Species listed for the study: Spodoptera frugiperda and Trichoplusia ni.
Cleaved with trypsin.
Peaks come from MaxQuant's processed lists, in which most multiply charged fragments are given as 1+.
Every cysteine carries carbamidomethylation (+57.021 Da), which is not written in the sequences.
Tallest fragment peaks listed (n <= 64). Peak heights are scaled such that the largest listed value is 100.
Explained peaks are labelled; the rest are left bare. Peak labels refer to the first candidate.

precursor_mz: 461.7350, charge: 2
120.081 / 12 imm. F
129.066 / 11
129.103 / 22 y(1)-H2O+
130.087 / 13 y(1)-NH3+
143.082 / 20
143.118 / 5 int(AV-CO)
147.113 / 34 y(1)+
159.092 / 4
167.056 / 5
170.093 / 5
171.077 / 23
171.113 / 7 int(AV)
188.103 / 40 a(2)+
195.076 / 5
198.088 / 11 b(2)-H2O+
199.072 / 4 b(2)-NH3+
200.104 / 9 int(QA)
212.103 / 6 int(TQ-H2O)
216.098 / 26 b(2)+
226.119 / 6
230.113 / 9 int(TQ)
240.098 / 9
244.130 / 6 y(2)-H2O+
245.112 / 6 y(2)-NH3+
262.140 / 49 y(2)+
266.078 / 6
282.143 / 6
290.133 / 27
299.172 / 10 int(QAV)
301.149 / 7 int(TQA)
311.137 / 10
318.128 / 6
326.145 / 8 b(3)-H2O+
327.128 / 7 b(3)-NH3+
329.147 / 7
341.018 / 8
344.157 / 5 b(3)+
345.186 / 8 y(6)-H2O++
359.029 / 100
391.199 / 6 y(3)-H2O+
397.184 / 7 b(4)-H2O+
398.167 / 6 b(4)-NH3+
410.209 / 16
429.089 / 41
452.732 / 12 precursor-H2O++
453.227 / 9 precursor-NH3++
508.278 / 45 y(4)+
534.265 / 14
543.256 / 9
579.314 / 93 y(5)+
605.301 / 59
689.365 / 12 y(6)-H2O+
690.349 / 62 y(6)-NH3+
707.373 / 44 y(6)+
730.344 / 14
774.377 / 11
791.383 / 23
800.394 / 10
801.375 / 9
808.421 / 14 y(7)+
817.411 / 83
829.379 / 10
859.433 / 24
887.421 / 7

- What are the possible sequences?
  {"NTQAVFDK": "99%"}

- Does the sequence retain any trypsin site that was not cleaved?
  There are none.

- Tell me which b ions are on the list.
  b2 and b3.